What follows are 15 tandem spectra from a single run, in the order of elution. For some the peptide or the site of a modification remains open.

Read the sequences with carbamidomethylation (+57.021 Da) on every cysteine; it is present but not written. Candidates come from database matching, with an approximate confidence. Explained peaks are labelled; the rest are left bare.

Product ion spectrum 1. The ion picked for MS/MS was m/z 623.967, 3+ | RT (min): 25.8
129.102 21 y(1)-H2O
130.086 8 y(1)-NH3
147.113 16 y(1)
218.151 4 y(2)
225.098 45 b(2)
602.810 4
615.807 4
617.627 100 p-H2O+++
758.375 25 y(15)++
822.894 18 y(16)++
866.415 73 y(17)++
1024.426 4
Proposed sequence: HSEAAGTQTPDRANTNAK picked at isotope +1
Certainty: 0.90
Could also be: none

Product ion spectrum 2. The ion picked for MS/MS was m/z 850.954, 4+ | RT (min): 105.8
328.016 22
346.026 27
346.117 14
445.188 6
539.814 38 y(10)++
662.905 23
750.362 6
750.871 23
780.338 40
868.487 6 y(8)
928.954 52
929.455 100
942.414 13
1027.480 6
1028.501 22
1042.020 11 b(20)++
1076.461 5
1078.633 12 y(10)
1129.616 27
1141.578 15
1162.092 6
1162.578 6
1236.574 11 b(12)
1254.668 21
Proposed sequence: IEVEGSGNHVDVPQPKPVEAPAAPIAAKPEPQK picked at isotope +1
Certainty: 0.60
Could also be: none

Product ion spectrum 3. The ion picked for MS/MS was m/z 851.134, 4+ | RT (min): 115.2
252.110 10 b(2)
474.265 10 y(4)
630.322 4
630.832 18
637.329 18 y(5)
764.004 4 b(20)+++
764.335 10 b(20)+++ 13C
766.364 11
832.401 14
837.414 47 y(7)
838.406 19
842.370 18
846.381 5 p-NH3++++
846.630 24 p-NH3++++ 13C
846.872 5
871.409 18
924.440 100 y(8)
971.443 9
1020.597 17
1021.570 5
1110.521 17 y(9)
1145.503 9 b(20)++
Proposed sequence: HNAEGEYNRETKDDVTTTNNWSAEYALDR picked at isotope +2
Certainty: 0.85
Could also be: none

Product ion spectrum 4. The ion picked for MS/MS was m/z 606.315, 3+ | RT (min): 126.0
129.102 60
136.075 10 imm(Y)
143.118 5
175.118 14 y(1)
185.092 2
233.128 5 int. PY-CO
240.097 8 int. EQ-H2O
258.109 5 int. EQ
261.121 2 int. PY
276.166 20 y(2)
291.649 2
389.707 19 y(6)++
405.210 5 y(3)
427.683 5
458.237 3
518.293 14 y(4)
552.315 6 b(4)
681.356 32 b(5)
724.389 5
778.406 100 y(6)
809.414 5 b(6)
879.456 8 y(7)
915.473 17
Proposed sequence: KYFIEQQTPYIETR picked at isotope +1
Certainty: 0.99
Could also be: none

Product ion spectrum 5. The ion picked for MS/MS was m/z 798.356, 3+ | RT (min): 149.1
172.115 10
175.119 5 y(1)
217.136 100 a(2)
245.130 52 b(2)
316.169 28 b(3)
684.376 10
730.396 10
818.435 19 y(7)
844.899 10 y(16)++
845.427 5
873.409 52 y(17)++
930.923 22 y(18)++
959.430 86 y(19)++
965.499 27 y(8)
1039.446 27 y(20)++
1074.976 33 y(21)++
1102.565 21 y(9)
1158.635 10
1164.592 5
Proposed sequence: MLACGN(deam)GGSAGDAQHFSSELLNR
Certainty: 0.90
Could also be: none

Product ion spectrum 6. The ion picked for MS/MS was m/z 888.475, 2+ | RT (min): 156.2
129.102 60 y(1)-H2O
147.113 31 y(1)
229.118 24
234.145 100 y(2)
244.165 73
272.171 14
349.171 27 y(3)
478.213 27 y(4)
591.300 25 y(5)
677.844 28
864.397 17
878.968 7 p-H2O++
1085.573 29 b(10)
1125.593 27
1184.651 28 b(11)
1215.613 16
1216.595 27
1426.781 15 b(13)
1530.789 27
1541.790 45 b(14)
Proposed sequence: IRDQLTAMGVVLEDSK picked at isotope +1
Certainty: 0.65
Could also be: IRDQITAMGVVLEDSK picked at isotope +1, probability 0.25

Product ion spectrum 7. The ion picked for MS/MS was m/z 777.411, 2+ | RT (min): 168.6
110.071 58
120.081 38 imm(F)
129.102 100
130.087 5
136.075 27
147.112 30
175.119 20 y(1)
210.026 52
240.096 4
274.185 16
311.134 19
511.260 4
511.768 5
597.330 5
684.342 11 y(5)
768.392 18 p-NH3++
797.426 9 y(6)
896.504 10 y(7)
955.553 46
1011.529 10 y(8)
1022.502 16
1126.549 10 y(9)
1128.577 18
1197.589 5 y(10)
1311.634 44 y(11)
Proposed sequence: KLNADDVLFSFQR picked at isotope +1
Certainty: 0.99
Could also be: none

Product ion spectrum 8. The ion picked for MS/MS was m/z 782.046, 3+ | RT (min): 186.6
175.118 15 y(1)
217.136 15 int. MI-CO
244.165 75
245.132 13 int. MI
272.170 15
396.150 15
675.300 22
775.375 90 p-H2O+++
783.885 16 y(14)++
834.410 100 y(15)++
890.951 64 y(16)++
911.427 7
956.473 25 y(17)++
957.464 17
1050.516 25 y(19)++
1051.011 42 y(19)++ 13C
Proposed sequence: QNSTMITSVMLGEFRDNAATR picked at isotope +2
Certainty: 0.90
Could also be: none

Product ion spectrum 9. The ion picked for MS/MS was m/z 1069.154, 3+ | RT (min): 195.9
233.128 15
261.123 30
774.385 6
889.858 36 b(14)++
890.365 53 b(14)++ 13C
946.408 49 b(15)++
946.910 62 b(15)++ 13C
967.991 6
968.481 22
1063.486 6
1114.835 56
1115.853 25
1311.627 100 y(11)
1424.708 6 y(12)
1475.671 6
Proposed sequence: DDQSLAEHCRDWHQLPFVAVDTEFMR picked at isotope +3
Certainty: 0.55
Could also be: none

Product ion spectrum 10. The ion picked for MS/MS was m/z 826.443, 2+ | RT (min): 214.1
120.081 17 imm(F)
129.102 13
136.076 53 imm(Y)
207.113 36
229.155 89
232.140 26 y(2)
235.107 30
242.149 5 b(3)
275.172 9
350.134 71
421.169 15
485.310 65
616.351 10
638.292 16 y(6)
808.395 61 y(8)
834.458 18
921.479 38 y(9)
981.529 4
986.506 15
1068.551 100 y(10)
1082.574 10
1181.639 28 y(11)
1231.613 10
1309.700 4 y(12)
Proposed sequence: LGATQLFLGLYGADGR
Certainty: 0.85
Could also be: none

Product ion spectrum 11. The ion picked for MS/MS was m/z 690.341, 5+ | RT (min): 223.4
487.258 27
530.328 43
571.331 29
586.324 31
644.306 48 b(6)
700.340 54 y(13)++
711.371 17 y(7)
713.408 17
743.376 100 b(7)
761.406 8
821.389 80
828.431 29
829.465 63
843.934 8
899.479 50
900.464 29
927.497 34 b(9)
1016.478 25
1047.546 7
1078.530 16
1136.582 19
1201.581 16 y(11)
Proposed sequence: GRAFPDVLAEAQALGYAEADPTFDVEGIDAAHK picked at isotope +3
Certainty: 0.60
Could also be: none

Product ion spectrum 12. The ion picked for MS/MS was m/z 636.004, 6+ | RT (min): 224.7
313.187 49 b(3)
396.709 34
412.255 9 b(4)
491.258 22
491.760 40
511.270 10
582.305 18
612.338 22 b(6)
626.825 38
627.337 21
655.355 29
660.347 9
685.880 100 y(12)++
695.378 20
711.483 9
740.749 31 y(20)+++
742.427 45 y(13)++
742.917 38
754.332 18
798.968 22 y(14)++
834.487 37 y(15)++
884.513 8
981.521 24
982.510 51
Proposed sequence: AQIVAEYQQAAGDTGSPEVQVALLTANINKLQGHFK picked at isotope +1
Certainty: 0.60
Could also be: none

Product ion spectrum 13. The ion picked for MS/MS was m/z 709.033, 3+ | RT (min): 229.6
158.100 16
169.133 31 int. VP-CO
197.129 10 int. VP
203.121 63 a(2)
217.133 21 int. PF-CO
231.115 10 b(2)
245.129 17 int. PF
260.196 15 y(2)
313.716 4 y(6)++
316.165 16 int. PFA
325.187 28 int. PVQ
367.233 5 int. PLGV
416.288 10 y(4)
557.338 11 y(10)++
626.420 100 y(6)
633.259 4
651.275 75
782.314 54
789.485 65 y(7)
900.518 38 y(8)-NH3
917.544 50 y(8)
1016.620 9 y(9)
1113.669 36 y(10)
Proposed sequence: MVPFAGFDM(ox)PVQYPLGVLK
Certainty: 0.70
Could also be: MVPFAGYDMPVQYPLGVLK, probability 0.20

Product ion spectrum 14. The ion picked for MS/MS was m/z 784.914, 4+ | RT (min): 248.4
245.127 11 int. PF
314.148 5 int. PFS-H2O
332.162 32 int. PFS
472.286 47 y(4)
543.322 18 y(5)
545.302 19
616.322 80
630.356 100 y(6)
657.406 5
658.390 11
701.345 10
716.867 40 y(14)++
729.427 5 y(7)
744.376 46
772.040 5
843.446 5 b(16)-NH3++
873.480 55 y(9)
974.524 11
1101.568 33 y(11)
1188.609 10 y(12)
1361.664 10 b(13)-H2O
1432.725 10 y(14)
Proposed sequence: AFAEFLLKGEADSLPIPFSPMSGVSAPSLR picked at isotope +2
Certainty: 0.90
Could also be: none

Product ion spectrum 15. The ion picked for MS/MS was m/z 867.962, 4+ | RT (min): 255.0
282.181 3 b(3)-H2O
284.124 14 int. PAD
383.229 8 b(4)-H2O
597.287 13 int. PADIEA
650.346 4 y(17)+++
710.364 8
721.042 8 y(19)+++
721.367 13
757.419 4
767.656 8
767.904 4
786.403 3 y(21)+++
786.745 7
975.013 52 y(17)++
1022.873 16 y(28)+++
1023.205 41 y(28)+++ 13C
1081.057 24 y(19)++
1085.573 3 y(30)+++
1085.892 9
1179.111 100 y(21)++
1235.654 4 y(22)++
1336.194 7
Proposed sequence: VISTPADIEALPVPDPQKDLGYVMDAVSTIRR picked at isotope +2
Certainty: 0.60
Could also be: none

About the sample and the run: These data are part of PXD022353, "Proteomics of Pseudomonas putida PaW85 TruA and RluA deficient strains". The specimen is from Pseudomonas putida KT2440. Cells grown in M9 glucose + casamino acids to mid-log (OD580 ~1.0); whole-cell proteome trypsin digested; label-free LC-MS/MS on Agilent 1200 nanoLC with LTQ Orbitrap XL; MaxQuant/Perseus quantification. Recorded for this sample: strain: PaW85 (KT2440 isogenic); material: whole cells; genotype: rluA deletion; medium: M9 glucose + casamino acids; time: mid-log phase. Protease for the digest: trypsin. Mass spectrometer: LTQ Orbitrap XL.